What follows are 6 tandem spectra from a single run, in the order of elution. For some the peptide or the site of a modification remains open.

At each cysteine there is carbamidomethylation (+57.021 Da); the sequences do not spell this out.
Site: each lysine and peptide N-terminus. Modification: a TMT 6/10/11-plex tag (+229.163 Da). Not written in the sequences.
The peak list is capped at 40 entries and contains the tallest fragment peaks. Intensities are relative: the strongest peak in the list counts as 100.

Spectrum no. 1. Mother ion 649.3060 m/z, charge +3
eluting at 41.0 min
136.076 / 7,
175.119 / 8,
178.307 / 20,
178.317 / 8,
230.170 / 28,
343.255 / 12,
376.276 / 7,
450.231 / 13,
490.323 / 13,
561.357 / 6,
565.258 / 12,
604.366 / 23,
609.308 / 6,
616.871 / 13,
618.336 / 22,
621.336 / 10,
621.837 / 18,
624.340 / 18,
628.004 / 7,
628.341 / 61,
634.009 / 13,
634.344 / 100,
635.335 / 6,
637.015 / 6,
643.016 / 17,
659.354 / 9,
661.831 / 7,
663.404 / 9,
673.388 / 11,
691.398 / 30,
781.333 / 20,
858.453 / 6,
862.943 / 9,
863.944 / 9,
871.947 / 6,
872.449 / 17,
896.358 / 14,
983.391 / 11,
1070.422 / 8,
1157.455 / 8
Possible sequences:
- IFNSPSSSDSEDSSTR isolated at M+1 (very high)
PTMs: only the fixed ones
Bond coverage: 12 of 15
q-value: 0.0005
Observed mass: 1944.896 Da (M+1 peak)
Peak labels: 175.12 -> y1, 450.23 -> y4, 565.26 -> y5, 781.33 -> y7, 896.36 -> y8, 983.39 -> y9, 1070.42 -> y10, 1157.46 -> y11, 343.26 -> b1, 490.32 -> b2, 604.37 -> b3, 691.40 -> b4, 673.39 -> b4-H2O, 858.45 -> b6-NH3, 663.40 -> a4, 230.17 -> whole tag

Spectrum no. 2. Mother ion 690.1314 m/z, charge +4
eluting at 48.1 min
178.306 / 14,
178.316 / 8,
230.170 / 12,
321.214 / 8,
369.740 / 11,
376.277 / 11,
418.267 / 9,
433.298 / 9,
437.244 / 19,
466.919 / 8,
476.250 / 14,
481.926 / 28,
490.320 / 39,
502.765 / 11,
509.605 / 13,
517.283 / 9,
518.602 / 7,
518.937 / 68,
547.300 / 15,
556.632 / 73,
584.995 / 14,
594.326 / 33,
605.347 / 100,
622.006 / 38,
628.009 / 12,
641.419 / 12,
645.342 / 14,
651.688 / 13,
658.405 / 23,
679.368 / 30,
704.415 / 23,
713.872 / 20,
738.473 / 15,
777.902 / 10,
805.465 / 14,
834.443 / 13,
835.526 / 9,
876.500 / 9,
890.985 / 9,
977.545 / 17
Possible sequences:
- TADGDEGGKHQLITATVN(deam)GGK (very high)
PTMs: deamidation on N18
Bond coverage: 13 of 20
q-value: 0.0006
Observed mass: 2756.496 Da
Peak labels: 376.28 -> y1, 433.30 -> y2, 490.32 -> y3, 605.35 -> y4, 704.42 -> y5, 805.47 -> y6, 876.50 -> y7, 977.55 -> y8, 517.28 -> b3, 645.34 -> b9++, 713.87 -> b10++, 476.25 -> b10+++, 777.90 -> b11++, 518.94 -> b11+++, 834.44 -> b12++, 556.63 -> b12+++, 890.99 -> b13++, 594.33 -> b13+++, 628.01 -> b14+++, 651.69 -> b15+++, 230.17 -> whole tag

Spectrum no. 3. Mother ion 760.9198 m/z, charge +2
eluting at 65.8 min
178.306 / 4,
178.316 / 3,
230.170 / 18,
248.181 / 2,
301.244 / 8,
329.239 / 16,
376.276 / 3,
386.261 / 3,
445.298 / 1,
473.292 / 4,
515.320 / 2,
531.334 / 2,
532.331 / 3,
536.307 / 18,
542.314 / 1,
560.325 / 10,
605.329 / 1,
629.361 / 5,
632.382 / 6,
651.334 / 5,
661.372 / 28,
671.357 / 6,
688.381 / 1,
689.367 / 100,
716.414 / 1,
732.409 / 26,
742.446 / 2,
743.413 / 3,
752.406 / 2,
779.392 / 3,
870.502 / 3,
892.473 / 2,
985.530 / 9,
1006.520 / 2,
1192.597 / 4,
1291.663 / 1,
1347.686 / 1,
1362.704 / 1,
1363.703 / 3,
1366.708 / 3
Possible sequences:
- VWNLQN(deam)CK (very high)
PTMs: deamidation on N6
Bond coverage: 7 of 7
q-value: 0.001
Observed mass: 1519.825 Da
Peak labels: 376.28 -> y1, 536.31 -> y2, 651.33 -> y3, 779.39 -> y4, 892.47 -> y5, 1006.52 -> y6, 1192.60 -> y7, 329.24 -> b1, 515.32 -> b2, 629.36 -> b3, 742.45 -> b4, 870.50 -> b5, 985.53 -> b6, 301.24 -> a1, 752.41 -> precursor-NH3++, 230.17 -> whole tag

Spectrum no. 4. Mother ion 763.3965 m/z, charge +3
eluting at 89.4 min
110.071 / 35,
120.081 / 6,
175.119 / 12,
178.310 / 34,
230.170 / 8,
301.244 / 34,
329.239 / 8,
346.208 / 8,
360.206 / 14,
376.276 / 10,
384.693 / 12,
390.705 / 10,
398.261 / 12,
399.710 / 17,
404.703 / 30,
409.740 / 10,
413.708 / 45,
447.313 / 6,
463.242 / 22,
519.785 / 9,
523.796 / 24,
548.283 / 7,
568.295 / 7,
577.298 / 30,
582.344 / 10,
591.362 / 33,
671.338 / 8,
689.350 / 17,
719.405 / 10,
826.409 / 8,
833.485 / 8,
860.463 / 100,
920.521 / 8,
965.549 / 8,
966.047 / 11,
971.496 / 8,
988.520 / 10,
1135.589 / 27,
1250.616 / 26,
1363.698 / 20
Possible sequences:
- VCP(ox)SHVLDFQPGDAFVVR (moderate)
Observed mass: 2287.168 Da
Peak labels: 175.12 -> y1, 591.36 -> y5, 860.46 -> y8, 988.52 -> y9, 1135.59 -> y10, 568.30 -> y10++, 1250.62 -> y11, 1363.70 -> y12, 329.24 -> b1, 689.35 -> b4, 826.41 -> b5, 413.71 -> b5++, 463.24 -> b6++, 519.79 -> b7++, 577.30 -> b8++, 971.50 -> y9-NH3, 671.34 -> b4-H2O, 404.70 -> b5-H2O++, 301.24 -> a1, 110.07 -> H immonium, 120.08 -> F immonium, 230.17 -> whole tag

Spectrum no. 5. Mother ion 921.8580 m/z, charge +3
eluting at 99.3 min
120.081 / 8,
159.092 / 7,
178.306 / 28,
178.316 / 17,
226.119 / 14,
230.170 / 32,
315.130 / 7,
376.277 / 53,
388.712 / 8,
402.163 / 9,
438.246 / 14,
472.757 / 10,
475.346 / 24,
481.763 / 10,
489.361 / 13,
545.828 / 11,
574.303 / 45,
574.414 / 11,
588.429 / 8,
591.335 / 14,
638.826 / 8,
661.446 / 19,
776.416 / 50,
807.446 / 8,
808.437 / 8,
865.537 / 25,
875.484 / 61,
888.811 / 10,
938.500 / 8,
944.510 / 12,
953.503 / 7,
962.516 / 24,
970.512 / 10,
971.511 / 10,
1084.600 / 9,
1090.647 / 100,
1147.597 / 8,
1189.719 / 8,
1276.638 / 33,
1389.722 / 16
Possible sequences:
- VFDGQVSQGQ(deam)LIAVPQGFSVVK isolated at M+1 (high)
PTMs: deamidation on Q10
Bond coverage: 14 of 21
Observed mass: 2762.552 Da (M+1 peak)
Peak labels: 376.28 -> y1, 475.35 -> y2, 574.41 -> y3, 661.45 -> y4, 865.54 -> y6, 1090.65 -> y8, 545.83 -> y8++, 1189.72 -> y9, 591.34 -> b3, 776.42 -> b5, 875.48 -> b6, 962.52 -> b7, 1147.60 -> b9, 1276.64 -> b10, 1389.72 -> b11, 944.51 -> b7-H2O, 226.12 -> internal-PQ, 315.13 -> internal-QGQ(deam), 402.16 -> internal-SQGQ(deam), 120.08 -> F immonium, 230.17 -> whole tag

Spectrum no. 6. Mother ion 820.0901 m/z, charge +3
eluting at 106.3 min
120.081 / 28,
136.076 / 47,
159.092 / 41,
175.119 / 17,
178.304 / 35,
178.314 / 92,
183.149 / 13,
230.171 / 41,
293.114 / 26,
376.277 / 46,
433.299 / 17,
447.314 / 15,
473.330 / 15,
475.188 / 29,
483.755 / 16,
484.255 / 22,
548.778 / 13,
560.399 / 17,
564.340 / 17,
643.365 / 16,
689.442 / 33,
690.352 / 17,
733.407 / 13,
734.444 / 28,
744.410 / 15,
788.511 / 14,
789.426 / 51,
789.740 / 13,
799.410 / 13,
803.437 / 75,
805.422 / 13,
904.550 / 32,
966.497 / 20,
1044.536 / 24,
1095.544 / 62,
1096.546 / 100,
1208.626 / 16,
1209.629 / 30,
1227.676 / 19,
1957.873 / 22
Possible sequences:
- AVQDTWNWPLIDPLPSYGR isolated at M+1 (low)
- AVQDTWN(deam)WPLIDPLPSYGR (very low)
Either deamidation, or the instrument picked a heavier isotope.
Observed mass: 2457.248 Da (M+1 peak)
Peak labels for the first candidate: 175.12 -> y1, 789.43 -> y7, 1227.68 -> y11, 643.37 -> b4, 744.41 -> b5, 1044.54 -> b7, 136.08 -> Y immonium, 159.09 -> W immonium, 230.17 -> whole tag

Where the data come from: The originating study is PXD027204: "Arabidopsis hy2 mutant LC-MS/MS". The sample is from Arabidopsis thaliana. Sample conditions: strain: Col-4; material: seedlings; genotype: wild type; medium: half-strength Murashige and Skoog, 1% sucrose, agar; fraction: 5. Proteolytic enzyme: trypsin. Tandem mass spectra were obtained on Orbitrap Fusion Lumos by means of HCD fragmentation.